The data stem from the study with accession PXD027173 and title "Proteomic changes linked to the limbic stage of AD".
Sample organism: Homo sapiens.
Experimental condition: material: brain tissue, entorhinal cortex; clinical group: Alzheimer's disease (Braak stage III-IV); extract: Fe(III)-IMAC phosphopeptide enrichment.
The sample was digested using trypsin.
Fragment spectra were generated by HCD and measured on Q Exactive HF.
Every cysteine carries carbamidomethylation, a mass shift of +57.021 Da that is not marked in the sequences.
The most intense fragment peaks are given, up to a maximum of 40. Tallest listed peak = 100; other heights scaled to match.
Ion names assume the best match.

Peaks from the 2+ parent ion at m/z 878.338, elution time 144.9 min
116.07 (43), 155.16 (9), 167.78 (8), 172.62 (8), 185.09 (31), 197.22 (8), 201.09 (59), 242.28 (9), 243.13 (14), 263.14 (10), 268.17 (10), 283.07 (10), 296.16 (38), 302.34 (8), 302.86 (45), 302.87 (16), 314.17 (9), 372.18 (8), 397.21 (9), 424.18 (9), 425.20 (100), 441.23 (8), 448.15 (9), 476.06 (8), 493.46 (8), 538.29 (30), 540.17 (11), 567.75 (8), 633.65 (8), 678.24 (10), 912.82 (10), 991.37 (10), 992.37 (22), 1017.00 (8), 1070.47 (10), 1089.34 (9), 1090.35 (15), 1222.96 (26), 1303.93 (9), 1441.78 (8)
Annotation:
116.07 y1
283.07 y2
540.17 y4
1089.34 y9
296.16 b3
425.20 b4
538.29 b5
185.09 y2-H3PO4
991.37 y9-H3PO4
268.17 a3
397.21 a4
201.09 AE internal
243.13 EL internal
314.17 LAE internal
372.18 ELE internal
448.15 DGM(+15.99)Q internal
Likeliest peptide: (-17.03)-QLAELETEDGM(+15.99)QES(+79.97)P
Confidence in the match: 0.99
Could also be: none in contention
Monoisotopic mass: 1754.6594 Da; Share of listed intensity explained: 58%; Bonds covered: 7 of 14; Species: Homo sapiens; Measured neutral mass: 1754.661 Da; Order taken from the database: Q1-A3, T7-M11, Q12-E13